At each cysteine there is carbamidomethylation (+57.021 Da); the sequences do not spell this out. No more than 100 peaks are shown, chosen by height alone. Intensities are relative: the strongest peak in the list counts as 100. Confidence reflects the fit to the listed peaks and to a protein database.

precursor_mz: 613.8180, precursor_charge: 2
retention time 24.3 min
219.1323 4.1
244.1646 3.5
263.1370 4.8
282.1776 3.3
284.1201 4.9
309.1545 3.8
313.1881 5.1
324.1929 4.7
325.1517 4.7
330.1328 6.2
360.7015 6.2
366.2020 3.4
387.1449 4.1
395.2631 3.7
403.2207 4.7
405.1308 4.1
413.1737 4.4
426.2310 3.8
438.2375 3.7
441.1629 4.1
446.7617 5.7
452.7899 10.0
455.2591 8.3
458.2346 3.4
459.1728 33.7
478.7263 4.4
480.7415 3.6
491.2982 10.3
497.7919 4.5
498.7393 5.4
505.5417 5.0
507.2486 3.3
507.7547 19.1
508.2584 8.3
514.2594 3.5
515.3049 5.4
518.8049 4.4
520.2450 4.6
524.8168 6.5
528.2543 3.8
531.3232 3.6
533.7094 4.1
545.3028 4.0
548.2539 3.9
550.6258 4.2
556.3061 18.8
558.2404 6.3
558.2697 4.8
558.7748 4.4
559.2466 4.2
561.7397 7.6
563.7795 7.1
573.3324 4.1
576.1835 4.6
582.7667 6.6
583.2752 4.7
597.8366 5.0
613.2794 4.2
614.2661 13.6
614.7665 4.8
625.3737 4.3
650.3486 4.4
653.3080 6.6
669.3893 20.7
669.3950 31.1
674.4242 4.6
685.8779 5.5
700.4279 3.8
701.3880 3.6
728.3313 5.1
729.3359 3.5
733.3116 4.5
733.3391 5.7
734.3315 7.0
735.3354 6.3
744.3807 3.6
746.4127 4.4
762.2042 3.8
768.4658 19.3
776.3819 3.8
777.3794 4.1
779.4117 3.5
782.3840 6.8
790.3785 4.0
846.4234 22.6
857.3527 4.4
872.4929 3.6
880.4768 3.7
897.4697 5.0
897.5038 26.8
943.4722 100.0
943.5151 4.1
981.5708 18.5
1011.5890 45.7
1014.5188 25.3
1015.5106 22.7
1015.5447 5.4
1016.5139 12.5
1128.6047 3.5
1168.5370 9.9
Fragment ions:
- y2, 244.16
- int PNP, 309.15
- b3, 330.13
- y4-NH3, 438.24
- b4-H2O, 441.16
- y4, 455.26
- b4, 459.17
- y5, 556.31
- b5, 558.24
- b5 M+1, 559.25
- b6-H2O, 653.31
- y6, 669.40
- y7, 768.47
- y8-NH3, 880.48
- y8, 897.50
Peptide: DDVEVITPNPK (firm)
Modifications: none | Monoisotopic mass: 1225.6190 Da | Error: +2.0 ppm | Share of listed intensity explained: 21% | Bonds covered: 6 of 10 | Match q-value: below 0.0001 | Organism: Brucella abortus | Observed mass: 1225.621 Da | Order not fixed by the main ion series: D1-V3, P8-N9, P10-K11

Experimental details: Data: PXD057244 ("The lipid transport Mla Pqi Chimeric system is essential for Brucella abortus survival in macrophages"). The specimen is from Brucella abortus. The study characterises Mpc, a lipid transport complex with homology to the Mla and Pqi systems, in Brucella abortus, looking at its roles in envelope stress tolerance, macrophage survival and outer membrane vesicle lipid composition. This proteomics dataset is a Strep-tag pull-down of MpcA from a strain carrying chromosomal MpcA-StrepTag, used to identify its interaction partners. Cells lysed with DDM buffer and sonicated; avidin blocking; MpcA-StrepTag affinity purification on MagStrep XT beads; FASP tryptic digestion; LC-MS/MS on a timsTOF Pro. Sample conditions: material: cell lysate; extract: Strep-tag affinity pull-down of MpcA (MagStrep XT beads). Proteolytic enzyme: trypsin. MS/MS acquired on timsTOF Pro.